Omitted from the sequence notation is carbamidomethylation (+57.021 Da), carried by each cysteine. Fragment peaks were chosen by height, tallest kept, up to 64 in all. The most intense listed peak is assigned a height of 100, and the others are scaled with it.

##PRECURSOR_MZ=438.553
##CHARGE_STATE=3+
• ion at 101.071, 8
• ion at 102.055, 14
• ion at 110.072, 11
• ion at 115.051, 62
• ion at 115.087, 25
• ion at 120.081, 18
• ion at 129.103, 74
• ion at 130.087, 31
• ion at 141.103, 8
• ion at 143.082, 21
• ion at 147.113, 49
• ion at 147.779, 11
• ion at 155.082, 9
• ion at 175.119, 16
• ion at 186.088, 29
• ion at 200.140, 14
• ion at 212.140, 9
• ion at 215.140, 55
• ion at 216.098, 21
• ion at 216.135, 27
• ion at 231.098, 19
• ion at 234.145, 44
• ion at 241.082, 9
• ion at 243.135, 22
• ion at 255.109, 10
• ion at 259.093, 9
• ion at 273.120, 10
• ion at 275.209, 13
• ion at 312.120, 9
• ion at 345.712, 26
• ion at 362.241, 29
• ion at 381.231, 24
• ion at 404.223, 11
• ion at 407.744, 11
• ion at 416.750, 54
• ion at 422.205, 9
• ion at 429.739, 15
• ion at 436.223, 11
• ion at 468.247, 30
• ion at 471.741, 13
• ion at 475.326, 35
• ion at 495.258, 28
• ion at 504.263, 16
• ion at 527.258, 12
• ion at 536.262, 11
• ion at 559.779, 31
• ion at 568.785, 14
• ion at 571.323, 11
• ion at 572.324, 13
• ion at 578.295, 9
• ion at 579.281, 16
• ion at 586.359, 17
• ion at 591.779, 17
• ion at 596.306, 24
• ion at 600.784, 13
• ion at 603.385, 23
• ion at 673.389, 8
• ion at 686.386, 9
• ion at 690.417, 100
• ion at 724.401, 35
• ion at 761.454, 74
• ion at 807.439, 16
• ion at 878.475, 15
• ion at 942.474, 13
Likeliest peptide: LEEAM[+15.9949]KQSFSK
Match confidence: confident, 99%
Modified residues: oxidation on M5 | Backbone bonds with an ion: 9 of 10 | Precursor neutral mass: 1312.637 Da | Stretches of unproven order: S8-F9
Marked peaks: 101.07 is immonium Q; 102.06 is immonium E; 120.08 is immonium F; 129.10 is y1-H2O; 130.09 is y1-NH3; 147.11 is y1; 215.14 is a2; 216.14 is y2-H2O; 234.15 is y2; 243.14 is b2; 404.22 is y7-CH4SO++; 436.22 is y7++; 468.25 is y4; 471.74 is y8++; 504.26 is y9-CH4SO++; 527.26 is y9-H2O++; 536.26 is y9++; 568.79 is y10-CH4SO++; 578.30 is y5-H2O; 579.28 is y5-NH3; 591.78 is y10-H2O++; 596.31 is y5; 600.78 is y10++; 724.40 is y6; 807.44 is y7-CH4SO; 878.48 is y8-CH4SO; 942.47 is y8

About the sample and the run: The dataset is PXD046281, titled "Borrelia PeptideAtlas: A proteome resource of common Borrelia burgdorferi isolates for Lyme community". The analysed material came from Borreliella burgdorferi. Sample conditions: run type: fraction series; strain: B31-5A4; extract: total proteome, high pH reversed-phase fractionation; fraction: fraction 13.